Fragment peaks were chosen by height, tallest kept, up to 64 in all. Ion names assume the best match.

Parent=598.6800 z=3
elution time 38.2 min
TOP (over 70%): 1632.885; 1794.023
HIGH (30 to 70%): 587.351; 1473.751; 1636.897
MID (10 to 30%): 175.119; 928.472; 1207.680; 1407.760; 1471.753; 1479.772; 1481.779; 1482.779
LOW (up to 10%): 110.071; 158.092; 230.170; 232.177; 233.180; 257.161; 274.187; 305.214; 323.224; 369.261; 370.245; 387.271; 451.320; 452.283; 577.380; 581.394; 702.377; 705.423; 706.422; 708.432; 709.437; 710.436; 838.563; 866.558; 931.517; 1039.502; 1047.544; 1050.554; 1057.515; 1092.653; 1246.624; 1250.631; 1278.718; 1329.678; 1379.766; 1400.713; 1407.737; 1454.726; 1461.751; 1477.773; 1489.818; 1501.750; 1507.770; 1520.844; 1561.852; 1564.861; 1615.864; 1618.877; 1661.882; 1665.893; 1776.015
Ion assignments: 175.119 (y1 +R) | 274.187 (y2 +V) | 387.271 (y3 +L) | 587.351 (y5 +AE) | 702.377 (y6 +D) | 928.472 (y8 +PE) | 1057.515 (y9 +E) | 369.261 (b1 2+ +(tmtpro)-K(tmtpro)) | 866.558 (b2 +E) | 1092.653 (b4 +PE) | 1207.680 (b5 +D) | 1278.718 (b6 +A) | 1407.760 (b7 +E) | 1520.844 (b8 +L) | 158.092 (y1-NH3) | 257.161 (y2-NH3) | 370.245 (y3-NH3) | 1039.502 (y9-H2O) | 838.563 (a2) | 1379.766 (a7) | 1794.023 (prec) | 305.214 (intact tag)
Candidate: (tmtpro)-K(tmtpro)EPEDAELVR - 99%
Molecular formula: C66[13C]14H134N16[15N]4O25 | Monoisotopic mass: 1793.0180 Da | Precursor mass error: +0.1 ppm | Intensity explained: 39% | Cleavages seen: 8 of 9 | Residues the ladder does not order: P3-E4

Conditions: The sample derives from Rattus norvegicus. Sample conditions: material: hippocampus; time: aged (70 weeks old at start); tmt mix: ethanol gavage and water gavage rats; fraction: 18. Digested with trypsin. Spectra from Q Exactive HF.